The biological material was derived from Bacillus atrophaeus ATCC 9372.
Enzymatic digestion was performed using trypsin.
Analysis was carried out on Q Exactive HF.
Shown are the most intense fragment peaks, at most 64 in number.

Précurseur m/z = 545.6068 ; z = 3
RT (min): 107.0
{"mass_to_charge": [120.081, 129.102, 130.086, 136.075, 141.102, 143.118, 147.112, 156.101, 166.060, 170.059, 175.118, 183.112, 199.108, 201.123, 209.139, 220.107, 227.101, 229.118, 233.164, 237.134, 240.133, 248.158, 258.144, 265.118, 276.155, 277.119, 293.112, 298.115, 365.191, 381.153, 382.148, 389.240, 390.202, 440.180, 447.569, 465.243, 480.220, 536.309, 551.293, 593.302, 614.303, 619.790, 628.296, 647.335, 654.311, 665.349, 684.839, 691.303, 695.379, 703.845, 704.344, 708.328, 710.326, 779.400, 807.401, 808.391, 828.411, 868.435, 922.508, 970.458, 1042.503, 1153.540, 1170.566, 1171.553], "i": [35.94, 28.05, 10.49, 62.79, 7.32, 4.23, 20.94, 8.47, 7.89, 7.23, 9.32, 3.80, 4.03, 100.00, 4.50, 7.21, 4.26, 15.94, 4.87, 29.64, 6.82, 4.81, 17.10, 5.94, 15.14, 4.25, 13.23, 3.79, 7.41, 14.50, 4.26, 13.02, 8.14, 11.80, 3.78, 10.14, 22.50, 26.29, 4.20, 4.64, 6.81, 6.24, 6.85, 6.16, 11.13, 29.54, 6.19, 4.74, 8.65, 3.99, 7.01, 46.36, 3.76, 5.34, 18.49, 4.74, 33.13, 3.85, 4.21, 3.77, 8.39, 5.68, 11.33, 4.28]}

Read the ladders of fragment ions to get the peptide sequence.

Precursor neutral mass is 1633.799 Da (m/z 545.6068, charge state 3+).

y series, reading in from the C-terminus, initial value water plus a proton (19.018):
y1 147.112: +128.094 = K
y2 276.155: +129.043 = E
y3 389.240: +113.085 = L/I
y4 536.309: +147.069 = F
y5 665.349: +129.040 = E
y6 828.411: +163.062 = Y
y8 1042.503: +214.092 = a gap (could be D + V, in either order)
y9 1170.566: +128.063 = Q
Between the last y ion and the whole peptide (MH+): 464.24 = an unread stretch

Here is the b series, read from the N-terminus and starting from a proton (1.007):
b2 229.118: +228.111 = a gap (could be D + L/I, or E + V, or M + P, in either order)
b4 465.243: +236.125 = a gap (could be H + V, in either order)
b5 593.302: +128.059 = Q
b6 708.328: +115.026 = D
b7 807.401: +99.073 = V
b8 970.458: +163.057 = Y

What the steps support is [228.111][236.125]QDVYEFLEK; they leave the rest open. L is written for L/I.

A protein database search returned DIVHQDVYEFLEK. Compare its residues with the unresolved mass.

DI weighs 228.111, for the gap of 228.111.
VH weighs 236.127, for the gap of 236.125.
The whole peptide comes to 1633.799 Da, against 1633.799 measured.

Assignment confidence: firm
Fragment matches:
120.081 → imm F
129.102 → y1-H2O
130.086 → y1-NH3
136.075 → imm Y
147.112 → y1
201.123 → a2
209.139 → internal VH-CO
229.118 → b2
237.134 → internal VH
258.144 → y2-H2O
265.118 → internal YE-CO
276.155 → y2
277.119 → internal EF
293.112 → internal YE
365.191 → internal VHQ
381.153 → internal HQD
389.240 → y3
390.202 → internal EFL
440.180 → internal YEF
465.243 → b4
480.220 → internal VHQD
536.309 → y4
593.302 → b5
647.335 → y5-H2O
654.311 → y10 2+
665.349 → y5
691.303 → b6-NH3
703.845 → y11 2+
708.328 → b6
779.400 → a7
807.401 → b7
828.411 → y6
970.458 → b8
1042.503 → y8
1153.540 → y9-NH3
1170.566 → y9